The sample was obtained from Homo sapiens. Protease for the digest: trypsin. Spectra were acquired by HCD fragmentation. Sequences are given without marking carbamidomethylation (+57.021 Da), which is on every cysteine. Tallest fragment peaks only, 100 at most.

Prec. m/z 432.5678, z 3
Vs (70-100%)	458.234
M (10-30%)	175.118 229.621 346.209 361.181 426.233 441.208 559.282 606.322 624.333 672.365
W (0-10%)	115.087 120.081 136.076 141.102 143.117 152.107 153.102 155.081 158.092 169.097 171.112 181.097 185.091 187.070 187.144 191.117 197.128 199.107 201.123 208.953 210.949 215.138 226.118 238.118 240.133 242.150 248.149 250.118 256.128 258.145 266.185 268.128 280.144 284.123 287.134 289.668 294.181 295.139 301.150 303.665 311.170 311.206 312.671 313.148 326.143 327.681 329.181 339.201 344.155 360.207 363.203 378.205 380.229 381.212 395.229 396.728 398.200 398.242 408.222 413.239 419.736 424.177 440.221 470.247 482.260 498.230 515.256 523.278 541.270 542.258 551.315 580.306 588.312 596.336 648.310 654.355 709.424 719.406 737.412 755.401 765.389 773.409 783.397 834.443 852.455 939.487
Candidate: PAGLSPTLTPGER
Match probability: 99%
Mods: none; Elemental formula: C56H94N16O19; Protein match: Transcription cofactor vestigial-like protein 4 (VGLL4, Q14135); Position in protein: 145-157; Taxon: Homo sapiens; Precursor neutral mass: 1294.682 Da
Peak assignments: {"458.234": "y4", "559.282": "y5", "606.322": "b7-18", "426.233": "b5", "229.621": "y4^2+", "361.181": "y3", "672.365": "y6", "624.333": "b7", "175.118": "y1", "441.208": "y4-17", "408.222": "b5-18", "226.118": "b3", "141.102": "a2", "339.201": "b4", "311.206": "a4", "169.097": "b2", "852.455": "y8-18", "654.355": "y6-18", "171.112": "GL internal", "755.401": "y7-18", "737.412": "b8", "719.406": "b8-18", "284.123": "PGE internal", "181.097": "y3^2+", "280.144": "y5^2+", "773.409": "y7", "258.145": "GLS internal", "709.424": "a8", "541.270": "y5-18", "155.081": "PG internal", "344.155": "y3-17", "215.138": "TL internal", "199.107": "PT internal", "939.487": "y9-18", "158.092": "y1-17", "187.144": "TL-28 internal", "440.221": "y4-18", "470.247": "y9-18^2+", "329.181": "AGLS internal", "596.336": "a7", "242.150": "AGL internal", "143.117": "GL-28 internal", "413.239": "PTLT internal", "256.128": "TPG internal", "378.205": "y7-18^2+", "542.258": "y5-17", "238.118": "TPG-18 internal", "327.681": "y6-18^2+", "201.123": "LS internal", "187.070": "GE internal", "185.091": "SP internal", "197.128": "TL-18 internal", "287.134": "y2-17", "240.133": "GLS-18 internal"}